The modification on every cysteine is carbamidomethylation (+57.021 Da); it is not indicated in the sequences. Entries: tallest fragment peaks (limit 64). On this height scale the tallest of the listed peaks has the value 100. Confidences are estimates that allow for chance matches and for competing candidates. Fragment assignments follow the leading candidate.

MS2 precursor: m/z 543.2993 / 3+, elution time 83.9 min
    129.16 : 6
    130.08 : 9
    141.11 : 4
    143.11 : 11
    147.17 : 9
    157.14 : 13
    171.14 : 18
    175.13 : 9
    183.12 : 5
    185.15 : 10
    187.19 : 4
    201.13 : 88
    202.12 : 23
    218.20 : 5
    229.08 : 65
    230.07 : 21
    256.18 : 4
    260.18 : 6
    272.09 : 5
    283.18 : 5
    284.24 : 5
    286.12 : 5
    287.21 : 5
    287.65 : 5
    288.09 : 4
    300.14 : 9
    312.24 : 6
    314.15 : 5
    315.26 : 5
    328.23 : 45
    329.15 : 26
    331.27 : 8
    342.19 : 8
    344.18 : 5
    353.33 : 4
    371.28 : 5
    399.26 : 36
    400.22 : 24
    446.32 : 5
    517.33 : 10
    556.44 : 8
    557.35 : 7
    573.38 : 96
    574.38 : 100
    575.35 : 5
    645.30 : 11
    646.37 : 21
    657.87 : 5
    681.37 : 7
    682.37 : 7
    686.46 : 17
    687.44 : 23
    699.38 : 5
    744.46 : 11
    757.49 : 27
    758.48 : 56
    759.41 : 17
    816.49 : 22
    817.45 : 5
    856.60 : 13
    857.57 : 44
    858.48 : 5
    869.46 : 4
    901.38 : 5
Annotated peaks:
* 130.08 = y1-NH3
* 147.17 = y1
* 229.08 = a2
* 260.18 = y2
* 331.27 = y3
* 342.19 = a3
* 353.33 = b3-NH3
* 446.32 = y4
* 517.33 = y5
* 646.37 = y6
* 681.37 = b6-H2O
* 686.46 = y13++
* 699.38 = b6
* 816.49 = y8
* 817.45 = y8 iso1
* 869.46 = b8
Interpretation: QKLEEALGLEADALK
How sure: firm
Modified residues: none
Precursor mass error: -4.2 ppm
Bonds covered: 10 of 14
From protein: DEK-C domain-containing protein (AB1Y20_007084, A0AB34J0B0)
Position in protein: 28-42
Species: Prymnesium parvum
Neutral mass: 1626.876 Da
Residues the ladder does not order: Q1-K2, L3-A6

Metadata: Sample organism: Prymnesium parvum. The sample: strain: 12B1; material: lyophilized cell pellet; extract: tryptic peptides (urea/SDS lysate). Digestion: trypsin. Peptides were fragmented with HCD and the spectra were recorded on Orbitrap Fusion. Fragment m/z values are accurate only to about 0.5.